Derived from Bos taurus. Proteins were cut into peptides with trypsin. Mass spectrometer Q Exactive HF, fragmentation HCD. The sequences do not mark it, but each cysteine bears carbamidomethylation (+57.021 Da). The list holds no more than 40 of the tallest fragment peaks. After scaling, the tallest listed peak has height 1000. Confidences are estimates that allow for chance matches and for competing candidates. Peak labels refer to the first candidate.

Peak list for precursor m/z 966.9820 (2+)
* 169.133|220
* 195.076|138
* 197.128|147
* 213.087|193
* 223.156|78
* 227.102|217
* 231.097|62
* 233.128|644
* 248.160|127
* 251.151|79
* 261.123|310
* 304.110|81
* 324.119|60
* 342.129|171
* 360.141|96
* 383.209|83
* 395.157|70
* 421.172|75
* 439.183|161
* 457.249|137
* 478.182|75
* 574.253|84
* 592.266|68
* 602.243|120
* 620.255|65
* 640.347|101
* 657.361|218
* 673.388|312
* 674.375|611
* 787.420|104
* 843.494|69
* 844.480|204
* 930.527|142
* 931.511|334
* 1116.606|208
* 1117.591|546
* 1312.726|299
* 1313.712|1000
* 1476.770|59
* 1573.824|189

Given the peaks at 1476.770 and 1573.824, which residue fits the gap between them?
Between the peaks lies a gap of 97.054, matching proline (P), for which the residue mass is 97.053.

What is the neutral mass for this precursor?
In daltons, 1931.949, from (m/z − 1.00728) × 2.

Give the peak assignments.
y2 +TK (248.160); y6 (674.375); y8 +GL (844.480); y9 +S (931.511); y10 +W (1117.591); y12 +PV (1313.712); y12 2+ (657.361); y13 +Y (1476.770); y14 +P (1573.824); y14 2+ (787.420); b2 +ET (231.097); b3 +E (360.141); b5 +PY (620.255); y9-H2O 2+ (457.249); b2-H2O (213.087); b3-H2O (342.129); b4-H2O (439.183); b5-H2O (602.243); a5 (592.266); PV-CO internal (169.133); PV internal (197.128); EP internal (227.102); PY-CO internal (233.128); PY internal (261.123); PVW internal (383.209); PVWSGL internal (640.347)

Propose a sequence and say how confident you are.
ETEPYPVWSGLPSLQ(+0.98)TK (good)

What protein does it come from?
Prolactin (PRL, P01239), residues 173 to 189 (other genes whose proteins hold it: 4).

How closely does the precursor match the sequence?
A theoretical m/z of 966.9831 puts the error at -1.1 ppm.

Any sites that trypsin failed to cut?
Missed sites: 0.

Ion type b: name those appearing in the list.
b2, b3 and b5.